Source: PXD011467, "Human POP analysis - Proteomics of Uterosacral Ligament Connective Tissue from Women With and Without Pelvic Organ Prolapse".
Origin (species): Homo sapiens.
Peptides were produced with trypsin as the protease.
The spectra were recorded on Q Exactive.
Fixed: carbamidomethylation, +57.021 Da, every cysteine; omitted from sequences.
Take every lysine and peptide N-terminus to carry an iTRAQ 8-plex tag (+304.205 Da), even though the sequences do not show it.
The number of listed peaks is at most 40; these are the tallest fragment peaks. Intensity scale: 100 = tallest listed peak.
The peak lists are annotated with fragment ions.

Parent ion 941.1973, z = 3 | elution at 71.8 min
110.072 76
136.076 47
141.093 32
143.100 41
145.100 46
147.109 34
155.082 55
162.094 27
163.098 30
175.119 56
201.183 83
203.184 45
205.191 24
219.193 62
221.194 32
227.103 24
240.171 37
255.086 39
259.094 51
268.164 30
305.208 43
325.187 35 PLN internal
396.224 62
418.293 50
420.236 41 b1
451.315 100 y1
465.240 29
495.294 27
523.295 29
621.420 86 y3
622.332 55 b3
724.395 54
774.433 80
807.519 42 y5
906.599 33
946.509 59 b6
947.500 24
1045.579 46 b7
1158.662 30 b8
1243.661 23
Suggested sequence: DTTPLNVLCSP(ox)GIQVVSVGIK
Confidence in the match: 35%
Observed mass: 2820.570 Da